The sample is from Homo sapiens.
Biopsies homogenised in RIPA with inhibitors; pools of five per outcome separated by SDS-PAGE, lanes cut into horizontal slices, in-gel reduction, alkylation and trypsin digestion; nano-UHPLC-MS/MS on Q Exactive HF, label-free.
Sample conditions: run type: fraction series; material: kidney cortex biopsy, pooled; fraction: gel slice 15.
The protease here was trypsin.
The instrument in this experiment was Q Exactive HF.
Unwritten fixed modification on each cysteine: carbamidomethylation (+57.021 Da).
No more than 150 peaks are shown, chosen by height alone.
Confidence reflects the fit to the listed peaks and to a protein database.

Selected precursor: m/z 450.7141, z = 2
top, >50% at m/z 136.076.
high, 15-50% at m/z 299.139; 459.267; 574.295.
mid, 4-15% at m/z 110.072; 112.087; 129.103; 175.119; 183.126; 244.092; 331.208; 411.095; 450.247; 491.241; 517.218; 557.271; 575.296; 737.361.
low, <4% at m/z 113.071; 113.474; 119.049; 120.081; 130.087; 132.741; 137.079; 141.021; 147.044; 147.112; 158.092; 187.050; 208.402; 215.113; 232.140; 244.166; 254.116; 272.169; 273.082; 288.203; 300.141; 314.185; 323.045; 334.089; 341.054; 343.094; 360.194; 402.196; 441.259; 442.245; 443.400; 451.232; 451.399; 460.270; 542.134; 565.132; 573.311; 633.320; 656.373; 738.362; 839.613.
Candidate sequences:
1. YDYAGVGR (60%)
2. YYDAGVGR (40%)
The order of two neighbouring residues is in doubt.
Fragment matches (best match):
  112.09 imm(R-NH3)
  136.08 imm(Y)
  137.08 imm(Y) M+1
  158.09 y1-NH3
  175.12 y1
  215.11 y2-NH3
  232.14 y2
  314.19 y3-NH3
  331.21 y3
  442.25 y5-NH3
  459.27 y5
  460.27 y5 M+1
  737.36 y7
  738.36 y7 M+1